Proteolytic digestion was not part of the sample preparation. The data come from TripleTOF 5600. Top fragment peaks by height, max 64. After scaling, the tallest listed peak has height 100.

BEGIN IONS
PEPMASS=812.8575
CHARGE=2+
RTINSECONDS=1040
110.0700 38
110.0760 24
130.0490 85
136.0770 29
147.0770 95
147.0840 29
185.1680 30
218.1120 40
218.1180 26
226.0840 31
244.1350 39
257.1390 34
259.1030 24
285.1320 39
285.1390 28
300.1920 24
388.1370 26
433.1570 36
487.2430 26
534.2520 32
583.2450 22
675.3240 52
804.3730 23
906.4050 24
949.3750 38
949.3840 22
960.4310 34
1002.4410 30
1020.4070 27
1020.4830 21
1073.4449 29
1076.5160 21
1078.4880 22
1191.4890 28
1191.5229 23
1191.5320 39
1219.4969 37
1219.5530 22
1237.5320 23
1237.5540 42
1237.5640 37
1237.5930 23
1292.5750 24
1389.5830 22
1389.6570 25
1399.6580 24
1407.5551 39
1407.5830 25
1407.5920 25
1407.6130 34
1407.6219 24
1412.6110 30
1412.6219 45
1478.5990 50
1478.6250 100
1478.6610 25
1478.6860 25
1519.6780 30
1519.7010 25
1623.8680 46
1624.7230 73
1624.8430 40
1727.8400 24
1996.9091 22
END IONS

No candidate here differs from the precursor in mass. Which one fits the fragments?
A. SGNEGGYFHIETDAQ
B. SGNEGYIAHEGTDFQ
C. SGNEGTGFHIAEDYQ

Candidate A.

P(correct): 90%
Annotated peaks: y1 147.0770 | y2 218.1120 | y8 960.4310 | y11 1237.5540 | b3 259.1030 | b9 949.3840 | b11 1191.5229 | b12 1292.5750 | b13 1407.5830 | b14 1478.6250 | y1-NH3 130.0490 | y11-H2O 1219.5530 | b13-H2O 1389.5830 | imm(H) 110.0700 | imm(Y) 136.0770